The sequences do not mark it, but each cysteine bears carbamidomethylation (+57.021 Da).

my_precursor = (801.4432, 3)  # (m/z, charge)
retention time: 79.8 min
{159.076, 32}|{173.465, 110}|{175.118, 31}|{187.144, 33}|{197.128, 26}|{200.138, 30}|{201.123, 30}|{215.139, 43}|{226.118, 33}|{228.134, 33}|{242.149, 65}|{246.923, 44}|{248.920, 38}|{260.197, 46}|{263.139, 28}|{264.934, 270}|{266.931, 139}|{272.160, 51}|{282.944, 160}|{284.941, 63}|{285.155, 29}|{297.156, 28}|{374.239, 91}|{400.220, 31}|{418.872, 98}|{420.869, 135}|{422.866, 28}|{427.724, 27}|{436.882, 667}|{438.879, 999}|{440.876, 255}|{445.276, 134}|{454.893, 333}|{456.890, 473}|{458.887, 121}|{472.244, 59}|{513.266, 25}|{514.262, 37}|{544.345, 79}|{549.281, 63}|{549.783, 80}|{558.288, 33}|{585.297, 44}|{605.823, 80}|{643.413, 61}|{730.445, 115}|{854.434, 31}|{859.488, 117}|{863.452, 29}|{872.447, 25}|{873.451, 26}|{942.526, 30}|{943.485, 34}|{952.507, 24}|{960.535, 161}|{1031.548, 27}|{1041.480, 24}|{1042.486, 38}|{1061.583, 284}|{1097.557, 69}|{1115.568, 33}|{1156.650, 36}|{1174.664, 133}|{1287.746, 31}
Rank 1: SALQNATSVAATLLTTESVVANIK - 0.99
Theoretical neutral mass: 2401.3064 Da
Share of listed intensity explained: 28%
Backbone bonds with an ion: 18 of 23
Peak assignments: y10 at 1061.583; y9 at 960.535; y4 at 445.276; y11 at 1174.664; y8 at 859.488; y7 at 730.445; y3 at 374.239; y5 at 544.345; b12-H2O at 1097.557; internal VAA at 242.149; y6 at 643.413; b3 at 272.160; y2 at 260.197; b6 at 585.297; b5 at 514.262; y11-H2O at 1156.650; b10 at 943.485; b12 at 1115.568; b2 at 159.076; y12 at 1287.746; b9-H2O at 854.434; b4 at 400.220; y9-H2O at 942.526; internal VAN at 285.155; b9 iso1 at 873.451; b9 at 872.447

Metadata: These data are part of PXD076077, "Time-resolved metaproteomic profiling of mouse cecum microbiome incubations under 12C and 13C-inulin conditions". Digestion was done with trypsin. The peptide ions were fragmented by HCD; the mass spectrometer was Orbitrap Fusion.